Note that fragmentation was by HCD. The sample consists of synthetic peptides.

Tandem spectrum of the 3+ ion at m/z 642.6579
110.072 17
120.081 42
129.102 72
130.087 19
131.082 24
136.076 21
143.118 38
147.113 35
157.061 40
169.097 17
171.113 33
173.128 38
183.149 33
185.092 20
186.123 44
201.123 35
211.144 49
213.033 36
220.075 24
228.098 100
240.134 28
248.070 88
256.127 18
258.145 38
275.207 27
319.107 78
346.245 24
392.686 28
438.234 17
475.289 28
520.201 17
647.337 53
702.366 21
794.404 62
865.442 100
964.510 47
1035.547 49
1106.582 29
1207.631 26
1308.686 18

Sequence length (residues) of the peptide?
19 amino acid residues.

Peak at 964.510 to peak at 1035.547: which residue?
Gap of 71.037 observed, consistent with residue mass 71.037 for alanine (A).

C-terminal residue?
Lysine, written K.

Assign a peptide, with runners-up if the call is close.
* SC[+57.0215]AVSLTTAAVAFGDEAKK, probability 0.99

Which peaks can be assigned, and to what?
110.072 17 ?
120.081 42 F immonium
129.102 72 y_1-H2O
130.087 19 y_1-NH3
131.082 24 ?
136.076 21 ?
143.118 38 internal AV-CO
147.113 35 y_1
157.061 40 ?
169.097 17 ?
171.113 33 internal AV
173.128 38 internal SL-CO
183.149 33 ?
185.092 20 ?
186.123 44 ?
201.123 35 internal SL
211.144 49 ?
213.033 36 ?
220.075 24 a_2
228.098 100 ?
240.134 28 internal AVS-H2O
248.070 88 b_2
256.127 18 ?
258.145 38 internal AVS
275.207 27 y_2
319.107 78 b_3
346.245 24 y_3
392.686 28 ?
438.234 17 ?
475.289 28 y_4
520.201 17 ?
647.337 53 y_6
702.366 21 ?
794.404 62 y_7
865.442 100 y_8
964.510 47 y_9
1035.547 49 y_10
1106.582 29 y_11
1207.631 26 y_12
1308.686 18 y_13

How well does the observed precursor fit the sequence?
With a calculated m/z of 642.6594, the error comes to -2.4 ppm.

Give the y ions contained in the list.
y1, y2, y3, y4, y6, y7, y8, y9, y10, y11, y12 and y13.